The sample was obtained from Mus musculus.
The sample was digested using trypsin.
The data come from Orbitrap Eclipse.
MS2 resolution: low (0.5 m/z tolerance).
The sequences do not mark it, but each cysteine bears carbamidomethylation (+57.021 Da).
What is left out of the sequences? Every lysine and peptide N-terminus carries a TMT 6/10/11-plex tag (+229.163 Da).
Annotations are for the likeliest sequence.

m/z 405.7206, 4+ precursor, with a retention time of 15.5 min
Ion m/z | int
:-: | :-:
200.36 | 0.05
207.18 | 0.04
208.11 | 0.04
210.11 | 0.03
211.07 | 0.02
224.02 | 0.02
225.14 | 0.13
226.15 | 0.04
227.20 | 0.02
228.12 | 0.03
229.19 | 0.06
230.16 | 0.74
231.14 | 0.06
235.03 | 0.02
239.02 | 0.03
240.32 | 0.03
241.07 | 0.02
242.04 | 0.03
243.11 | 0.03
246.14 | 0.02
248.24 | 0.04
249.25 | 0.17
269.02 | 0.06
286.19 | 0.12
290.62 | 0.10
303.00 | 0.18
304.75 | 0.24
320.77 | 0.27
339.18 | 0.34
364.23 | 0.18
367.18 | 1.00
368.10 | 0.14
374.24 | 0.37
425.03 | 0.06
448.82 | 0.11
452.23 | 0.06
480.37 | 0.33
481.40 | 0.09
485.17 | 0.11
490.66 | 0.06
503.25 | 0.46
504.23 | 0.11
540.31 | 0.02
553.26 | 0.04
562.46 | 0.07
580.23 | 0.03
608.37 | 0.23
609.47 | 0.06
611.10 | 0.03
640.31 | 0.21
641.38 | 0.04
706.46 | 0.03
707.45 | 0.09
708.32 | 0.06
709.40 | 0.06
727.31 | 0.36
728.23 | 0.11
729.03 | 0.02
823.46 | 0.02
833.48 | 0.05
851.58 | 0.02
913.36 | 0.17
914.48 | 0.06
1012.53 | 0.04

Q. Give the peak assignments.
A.
| m/z | ion |
|---|---|
| 374.24 | y3 +AQR |
| 503.25 | y4 +E |
| 640.31 | y5 +H |
| 320.77 | y5(2+) |
| 727.31 | y6 +S |
| 364.23 | y6(2+) |
| 913.36 | y7 +W |
| 1012.53 | y8 +V |
| 367.18 | b1 +H |
| 480.37 | b2 +L |
| 608.37 | b3 +Q |
| 304.75 | b3(2+) |
| 707.45 | b4 +V |
| 286.19 | y2-17 |
| 485.17 | y4-18 |
| 339.18 | a1 |
| 452.23 | a2 |
| 368.10 | b1 M+1 |
| 481.40 | b2 M+1 |
| 504.23 | y4 M+1 |
| 609.47 | b3 M+1 |
| 641.38 | y5 M+1 |
| 728.23 | y6 M+1 |
| 914.48 | y7 M+1 |

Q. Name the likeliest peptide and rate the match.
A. HLQVWSHEAQR (0.99)

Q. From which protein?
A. NPC1-like intracellular cholesterol transporter 1 (Npc1l1, Q6T3U4), residues 453 to 463.

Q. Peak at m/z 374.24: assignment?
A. Peak at m/z 374.24, assigned y3: the last 3 residues (AQR), charge 1+.